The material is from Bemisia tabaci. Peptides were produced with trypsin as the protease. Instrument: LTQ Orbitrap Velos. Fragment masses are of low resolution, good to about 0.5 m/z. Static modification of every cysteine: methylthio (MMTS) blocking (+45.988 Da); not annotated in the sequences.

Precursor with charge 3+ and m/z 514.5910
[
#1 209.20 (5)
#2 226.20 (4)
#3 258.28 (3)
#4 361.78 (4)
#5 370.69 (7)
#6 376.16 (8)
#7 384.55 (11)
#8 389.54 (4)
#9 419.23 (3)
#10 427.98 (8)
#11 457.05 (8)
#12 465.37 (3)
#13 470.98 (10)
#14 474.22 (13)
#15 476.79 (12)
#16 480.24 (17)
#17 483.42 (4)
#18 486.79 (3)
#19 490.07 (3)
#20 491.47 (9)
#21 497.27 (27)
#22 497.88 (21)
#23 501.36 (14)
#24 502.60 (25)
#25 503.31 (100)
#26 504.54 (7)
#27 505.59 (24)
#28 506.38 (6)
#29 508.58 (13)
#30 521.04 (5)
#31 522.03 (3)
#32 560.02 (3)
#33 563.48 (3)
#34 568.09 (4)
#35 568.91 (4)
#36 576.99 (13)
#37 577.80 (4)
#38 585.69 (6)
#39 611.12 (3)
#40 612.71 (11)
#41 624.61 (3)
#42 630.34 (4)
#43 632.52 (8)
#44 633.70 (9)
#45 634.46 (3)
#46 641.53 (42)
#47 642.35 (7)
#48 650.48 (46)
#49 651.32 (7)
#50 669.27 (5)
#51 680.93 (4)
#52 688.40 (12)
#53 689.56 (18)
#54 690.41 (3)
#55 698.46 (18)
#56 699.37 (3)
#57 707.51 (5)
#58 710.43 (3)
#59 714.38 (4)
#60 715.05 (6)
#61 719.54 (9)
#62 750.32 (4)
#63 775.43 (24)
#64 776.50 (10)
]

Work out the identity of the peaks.
650.48 (y10++), 641.53 (y10-H2O++), 502.60 (y4+), 775.43 (y6+), 698.46 (b11++), 689.56 (b11-H2O++), 501.36 (b4+), 688.40 (y5+), 476.79 (y11+++), 384.55 (b6++), 776.50 (y6+ isotope), 633.70 (b10++), 427.98 (b7++), 630.34 (b5+)

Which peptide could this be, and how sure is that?
NKEEEHSWLLEK 0.99

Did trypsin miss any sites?
The missed-cleavage count is 1, with no cut after K2.

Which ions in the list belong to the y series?
y4, y5, y6, y10 and y11.